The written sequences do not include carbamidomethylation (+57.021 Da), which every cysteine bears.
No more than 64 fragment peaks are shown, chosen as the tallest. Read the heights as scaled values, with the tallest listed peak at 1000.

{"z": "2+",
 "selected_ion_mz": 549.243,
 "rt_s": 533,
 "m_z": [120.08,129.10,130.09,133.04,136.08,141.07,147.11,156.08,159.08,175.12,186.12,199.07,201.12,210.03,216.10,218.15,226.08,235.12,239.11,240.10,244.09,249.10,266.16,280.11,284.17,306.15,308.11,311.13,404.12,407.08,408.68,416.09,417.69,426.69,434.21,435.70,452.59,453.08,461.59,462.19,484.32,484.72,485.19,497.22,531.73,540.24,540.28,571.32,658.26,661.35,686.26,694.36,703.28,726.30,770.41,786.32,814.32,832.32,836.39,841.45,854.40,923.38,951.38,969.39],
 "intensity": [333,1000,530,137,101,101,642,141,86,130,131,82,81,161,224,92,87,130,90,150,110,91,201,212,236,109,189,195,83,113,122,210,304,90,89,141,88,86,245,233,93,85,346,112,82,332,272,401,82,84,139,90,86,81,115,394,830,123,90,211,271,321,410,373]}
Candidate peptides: {"KEDM[+15.9949]M[+15.9949]FHK": "strong"}
PTMs: oxidation on M4 and oxidation on M5
Formula: C46H72N12O15S2
Cleavages seen: 3 of 7
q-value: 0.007
Taxon: Homo sapiens
Peak identities: [(120.08, "F immonium"), (129.10, "y_1-18"), (130.09, "y_1-17"), (147.11, "y_1"), (266.16, "y_2-18"), (284.17, "y_2"), (485.19, "y_7^2+"), (540.24, "prec-18^2+"), (786.32, "a_6"), (814.32, "b_6"), (923.38, "a_7"), (951.38, "b_7"), (969.39, "y_7")]

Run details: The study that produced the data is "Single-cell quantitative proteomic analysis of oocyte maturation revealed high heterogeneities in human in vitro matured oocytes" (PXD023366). The biological source of the sample is Homo sapiens. Sample details: material: oocyte (single cell); time: germinal vesicle stage; treatment: none (immature). enzyme=trypsin. Instrument: Q Exactive HF, HCD.